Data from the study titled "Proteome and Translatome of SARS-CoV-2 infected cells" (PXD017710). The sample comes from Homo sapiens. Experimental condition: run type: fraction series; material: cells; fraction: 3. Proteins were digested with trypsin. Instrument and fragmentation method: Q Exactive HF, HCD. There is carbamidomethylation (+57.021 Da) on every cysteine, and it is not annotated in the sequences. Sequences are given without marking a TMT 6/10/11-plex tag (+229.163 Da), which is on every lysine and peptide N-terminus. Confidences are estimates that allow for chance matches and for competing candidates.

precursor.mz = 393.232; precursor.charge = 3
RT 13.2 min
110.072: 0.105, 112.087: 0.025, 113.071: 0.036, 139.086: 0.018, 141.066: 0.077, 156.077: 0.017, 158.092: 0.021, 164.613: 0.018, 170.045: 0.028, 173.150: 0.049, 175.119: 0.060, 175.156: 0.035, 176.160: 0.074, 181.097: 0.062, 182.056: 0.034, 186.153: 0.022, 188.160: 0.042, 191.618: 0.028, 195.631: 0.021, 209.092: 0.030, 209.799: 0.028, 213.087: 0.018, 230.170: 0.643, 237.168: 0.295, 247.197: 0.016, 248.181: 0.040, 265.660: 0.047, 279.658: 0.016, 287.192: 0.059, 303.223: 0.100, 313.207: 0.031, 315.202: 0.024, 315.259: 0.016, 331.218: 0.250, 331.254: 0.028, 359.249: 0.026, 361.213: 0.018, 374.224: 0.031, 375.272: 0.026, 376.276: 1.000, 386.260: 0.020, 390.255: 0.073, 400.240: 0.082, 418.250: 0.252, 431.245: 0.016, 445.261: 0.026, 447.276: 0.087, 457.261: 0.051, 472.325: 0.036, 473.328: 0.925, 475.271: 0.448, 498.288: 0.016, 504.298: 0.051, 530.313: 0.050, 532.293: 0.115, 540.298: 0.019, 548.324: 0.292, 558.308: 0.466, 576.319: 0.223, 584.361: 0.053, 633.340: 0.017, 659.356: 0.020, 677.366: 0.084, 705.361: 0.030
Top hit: TSGTEPK (confidence 0.99)
Modified residues: only the fixed ones
Chemical formula: C45[13C]8H90N10[15N]2O17
Bond coverage: 6 of 6
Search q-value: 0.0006
Observed mass: 1176.674 Da
Annotation: whole tag 230.170, y2++ 237.168, a1 303.223, b1 331.218, y1-NH3 359.249, y1 376.276, a2 390.255, b2-H2O 400.240, b2 418.250, a3 447.276, b3-H2O 457.261, y2 473.328, b3 475.271, a4 548.324, b4-H2O 558.308, b4 576.319, y3-H2O 584.361, a5 677.366, b5 705.361